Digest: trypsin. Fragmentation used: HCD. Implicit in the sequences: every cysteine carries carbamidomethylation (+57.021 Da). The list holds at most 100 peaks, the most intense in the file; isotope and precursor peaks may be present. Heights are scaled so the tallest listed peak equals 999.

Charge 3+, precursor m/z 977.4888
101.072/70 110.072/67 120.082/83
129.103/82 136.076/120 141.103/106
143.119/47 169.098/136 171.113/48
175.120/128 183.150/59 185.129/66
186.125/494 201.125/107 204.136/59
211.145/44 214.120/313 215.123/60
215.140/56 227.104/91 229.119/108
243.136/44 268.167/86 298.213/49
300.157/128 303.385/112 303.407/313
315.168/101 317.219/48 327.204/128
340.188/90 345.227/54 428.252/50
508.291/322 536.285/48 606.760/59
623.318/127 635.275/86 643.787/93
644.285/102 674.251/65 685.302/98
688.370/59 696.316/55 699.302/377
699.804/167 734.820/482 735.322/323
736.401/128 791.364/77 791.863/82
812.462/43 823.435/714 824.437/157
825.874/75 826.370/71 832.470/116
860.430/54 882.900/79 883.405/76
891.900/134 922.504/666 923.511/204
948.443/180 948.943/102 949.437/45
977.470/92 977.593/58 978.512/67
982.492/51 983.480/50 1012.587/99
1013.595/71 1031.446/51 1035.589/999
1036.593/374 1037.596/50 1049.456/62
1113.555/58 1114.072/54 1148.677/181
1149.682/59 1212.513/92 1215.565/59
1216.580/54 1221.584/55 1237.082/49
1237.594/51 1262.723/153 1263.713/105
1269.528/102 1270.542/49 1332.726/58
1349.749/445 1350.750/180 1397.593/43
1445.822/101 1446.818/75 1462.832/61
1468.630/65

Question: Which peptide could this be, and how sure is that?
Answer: DLAVHCHDTYGQALSNILVSLDYGIR - 99%

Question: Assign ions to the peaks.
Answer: 101.072 Imm-Q, 110.072 Imm-H, 136.076 Imm-Y, 143.119 int AV-CO, 171.113 int AV, 175.120 y_1, 185.129 int LA, 201.125 a_2, 229.119 b_2, 300.157 b_3, 315.168 int LSN, 345.227 y_3, 428.252 int LSNI, 508.291 y_4, 536.285 b_5, 606.760 b_10++, 623.318 y_5, 635.275 b_11++, 696.316 b_6, 699.302 b_12++, 699.804 b_12++ 13C, 734.820 b_13++, 735.322 b_13++ 13C, 736.401 y_6, 791.364 b_14++, 791.863 b_14++ 13C, 823.435 y_7, 824.437 y_7 13C, 825.874 b_15-H2O++, 826.370 b_15-H2O++ 13C, 882.900 b_16-H2O++, 883.405 b_16-H2O++ 13C, 891.900 b_16++, 922.504 y_8, 923.511 y_8 13C, 948.443 b_17++, 948.943 b_17++ 13C, 949.437 b_17++ 13C2, 1031.446 b_9-H2O, 1035.589 y_9, 1036.593 y_9 13C, 1037.596 y_9 13C2, 1049.456 b_9, 1148.677 y_10, 1149.682 y_10 13C, 1212.513 b_10, 1262.723 y_11, 1269.528 b_11, 1270.542 b_11 13C, 1332.726 y_12-NH3, 1349.749 y_12, 1350.750 y_12 13C, 1397.593 b_12, 1462.832 y_13, 1468.630 b_13

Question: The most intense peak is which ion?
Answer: At m/z 1035.589: y_9, corresponding to the last 9 residues (LVSLDYGIR), charge 1+.

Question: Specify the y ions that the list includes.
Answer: y1, y3, y4, y5, y6, y7, y8, y9, y10, y11, y12 and y13.

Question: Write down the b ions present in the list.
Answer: b2, b3, b5, b6, b9, b10, b11, b12, b13, b14, b16 and b17.

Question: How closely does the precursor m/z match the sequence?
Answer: The calculated m/z comes out at 977.4870, for an error of +1.8 ppm.